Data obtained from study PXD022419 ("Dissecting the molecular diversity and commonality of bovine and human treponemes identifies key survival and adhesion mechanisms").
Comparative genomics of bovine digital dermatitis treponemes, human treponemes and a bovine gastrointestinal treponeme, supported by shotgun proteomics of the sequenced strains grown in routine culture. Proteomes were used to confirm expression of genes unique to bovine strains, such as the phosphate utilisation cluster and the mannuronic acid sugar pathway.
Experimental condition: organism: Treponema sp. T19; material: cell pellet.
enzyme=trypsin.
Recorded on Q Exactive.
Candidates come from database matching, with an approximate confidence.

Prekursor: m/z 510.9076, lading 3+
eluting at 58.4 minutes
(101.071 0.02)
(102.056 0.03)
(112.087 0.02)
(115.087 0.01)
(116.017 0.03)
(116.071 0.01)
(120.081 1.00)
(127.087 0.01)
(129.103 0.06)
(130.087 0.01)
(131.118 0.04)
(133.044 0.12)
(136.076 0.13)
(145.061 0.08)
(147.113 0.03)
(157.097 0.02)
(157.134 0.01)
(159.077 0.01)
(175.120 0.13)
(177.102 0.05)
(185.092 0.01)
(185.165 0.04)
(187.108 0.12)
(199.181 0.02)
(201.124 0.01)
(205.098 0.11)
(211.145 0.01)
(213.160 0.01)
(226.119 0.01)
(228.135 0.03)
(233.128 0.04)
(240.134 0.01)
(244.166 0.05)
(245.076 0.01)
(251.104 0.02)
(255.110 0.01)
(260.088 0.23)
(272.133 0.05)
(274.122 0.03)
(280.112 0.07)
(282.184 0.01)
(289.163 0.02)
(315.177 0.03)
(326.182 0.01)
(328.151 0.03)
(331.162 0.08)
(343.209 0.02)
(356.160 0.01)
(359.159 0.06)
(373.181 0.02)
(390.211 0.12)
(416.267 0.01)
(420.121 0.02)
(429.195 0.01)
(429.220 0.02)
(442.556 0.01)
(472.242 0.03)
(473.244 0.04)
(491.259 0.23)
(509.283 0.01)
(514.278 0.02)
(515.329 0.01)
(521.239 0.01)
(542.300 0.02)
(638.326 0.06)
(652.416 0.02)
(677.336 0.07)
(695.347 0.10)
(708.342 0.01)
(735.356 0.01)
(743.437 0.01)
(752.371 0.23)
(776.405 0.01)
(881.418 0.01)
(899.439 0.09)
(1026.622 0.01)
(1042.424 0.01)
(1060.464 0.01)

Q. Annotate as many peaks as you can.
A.
- F immonium, 120.081
- y4, 491.259
- b3, 260.088
- y7, 752.371
- y1, 175.120
- C(cam) immonium, 133.044
- y3, 390.211
- internal-FG, 205.098
- y6, 695.347
- y8, 899.439
- b2, 145.061
- a4, 331.162
- y6-H2O, 677.336
- b4, 359.159
- y5, 638.326
- internal-FG-CO, 177.102
- y2-NH3, 272.133
- internal-VL-CO, 185.165
- y4-H2O, 473.244
- internal-LC(cam), 274.122
- b5, 472.242
- y2, 289.163
- y3-NH3, 373.181
- R-NH3 immonium, 112.087
- internal-VL, 213.160
- y9-H2O++, 521.239

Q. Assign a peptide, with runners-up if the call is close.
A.
#1 SGDVLC(cam)FGGFTTNR, 0.99

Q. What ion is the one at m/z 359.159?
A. The signal at m/z 359.159 corresponds to b4, namely the first 4 residues (SGDV), charge 1+.

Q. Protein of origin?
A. Glutaconate CoA-transferase subunit A (HMPREF9195_01431, A0AA87NU66, Treponema medium), residues 17 to 30.

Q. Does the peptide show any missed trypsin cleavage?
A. None present.

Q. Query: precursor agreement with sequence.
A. By calculation the m/z is 510.9050, which means an error of +5.0 ppm.